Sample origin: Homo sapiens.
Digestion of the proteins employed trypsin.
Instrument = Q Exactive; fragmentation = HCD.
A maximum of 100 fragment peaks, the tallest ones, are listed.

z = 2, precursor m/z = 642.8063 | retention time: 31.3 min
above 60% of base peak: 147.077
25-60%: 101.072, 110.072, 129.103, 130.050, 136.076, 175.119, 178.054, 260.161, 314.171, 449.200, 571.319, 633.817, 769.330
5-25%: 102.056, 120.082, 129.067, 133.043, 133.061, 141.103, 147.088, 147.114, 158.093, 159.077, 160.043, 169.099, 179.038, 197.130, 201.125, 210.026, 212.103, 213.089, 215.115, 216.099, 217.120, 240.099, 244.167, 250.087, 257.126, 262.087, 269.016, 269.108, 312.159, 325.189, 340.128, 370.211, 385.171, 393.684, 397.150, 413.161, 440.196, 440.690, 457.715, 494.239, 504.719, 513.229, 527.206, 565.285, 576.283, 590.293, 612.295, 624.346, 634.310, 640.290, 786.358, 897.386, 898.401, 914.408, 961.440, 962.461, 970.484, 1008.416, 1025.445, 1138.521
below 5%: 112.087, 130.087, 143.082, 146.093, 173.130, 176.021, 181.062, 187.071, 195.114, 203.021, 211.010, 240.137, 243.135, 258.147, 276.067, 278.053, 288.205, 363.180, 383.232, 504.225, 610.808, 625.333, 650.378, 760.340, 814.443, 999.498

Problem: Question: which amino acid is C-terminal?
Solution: Glutamine (Q).

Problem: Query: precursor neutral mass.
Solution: 1283.598 Da, i.e. (m/z − 1.00728) × 2.

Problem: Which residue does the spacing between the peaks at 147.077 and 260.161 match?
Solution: The interval measures 113.084 and matches leucine or isoleucine (L/I), residue mass 113.084.

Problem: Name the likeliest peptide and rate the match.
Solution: {"M[Oxidation]QHNLEQQIQ": 0.99}

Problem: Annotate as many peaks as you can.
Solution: {"immonium Q": 101.072, "immonium E": 102.056, "immonium H": 110.072, "y1-H2O": 129.067, "y1-NH3": 130.050, "y1": 147.077, "b2-CH4SO": 212.103, "y2-NH3": 243.135, "y2": 260.161, "y3-H2O": 370.211, "b6++": 385.171, "b3": 413.161, "b7-H2O++": 440.196, "b7-NH3++": 440.690, "b7++": 449.200, "int HNLE": 494.239, "b8-H2O++": 504.225, "b8-NH3++": 504.719, "b8++": 513.229, "b4": 527.206, "parent-CH4SO++": 610.808, "a5": 612.295, "b5": 640.290, "b6": 769.330, "b7": 897.386, "b8-NH3": 1008.416, "b8": 1025.445, "b9": 1138.521}

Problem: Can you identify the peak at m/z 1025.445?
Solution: It is b8 at m/z 1025.445: the first 8 residues (MQHNLEQQ), charge 1+.

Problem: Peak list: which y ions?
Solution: y1 and y2.

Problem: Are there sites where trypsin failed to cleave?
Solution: No.